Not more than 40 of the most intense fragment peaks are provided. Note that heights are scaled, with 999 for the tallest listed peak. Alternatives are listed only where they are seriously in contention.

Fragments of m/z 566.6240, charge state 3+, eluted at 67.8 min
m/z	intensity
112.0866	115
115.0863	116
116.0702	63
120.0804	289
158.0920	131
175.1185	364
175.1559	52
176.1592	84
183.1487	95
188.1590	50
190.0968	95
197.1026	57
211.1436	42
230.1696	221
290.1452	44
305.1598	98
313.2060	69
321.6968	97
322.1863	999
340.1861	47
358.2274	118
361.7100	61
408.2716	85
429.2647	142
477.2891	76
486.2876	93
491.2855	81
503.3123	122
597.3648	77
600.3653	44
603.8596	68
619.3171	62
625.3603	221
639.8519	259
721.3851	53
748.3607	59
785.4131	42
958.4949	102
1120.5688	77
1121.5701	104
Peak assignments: 322.1863 (y2); 175.1185 (y1); 120.0804 (immonium F); 639.8519 (b11-H3PO4^2); 230.1696 (intact tag); 625.3603 (b5-NH3); 429.2647 (b3); 158.0920 (y1-NH3); 358.2274 (b2); 112.0866 (immonium R-NH3); 958.4949 (y8-H3PO4); 305.1598 (y2-NH3); 321.6968 (b5^2); 183.1487 (PL-CO internal); 486.2876 (b4); 491.2855 (b8^2); 619.3171 (y5-H3PO4); 361.7100 (b6-NH3^2); 748.3607 (y6-H3PO4); 340.1861 (PLE internal); 211.1436 (PL internal)
Ranked matches:
  (+229.16)-GAAGRPLELS(+79.97)DFR (prob. 99%)
PTMs: a TMT 6/10/11-plex tag on the N-terminus and phosphorylation on S10
Taxon: Homo sapiens
Order not fixed by the main ion series: G1-A2, P6-E8, L9-D11

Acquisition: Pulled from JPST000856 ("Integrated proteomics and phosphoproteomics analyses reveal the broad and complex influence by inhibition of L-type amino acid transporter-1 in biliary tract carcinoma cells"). The sample originates from Homo sapiens. Recorded for this sample: strain: KKU-213; material: biliary tract cancer cells; extract: IMAC phosphopeptide enrichment. Protein digestion was performed with trypsin. Measurements were performed with Q Exactive as the instrument.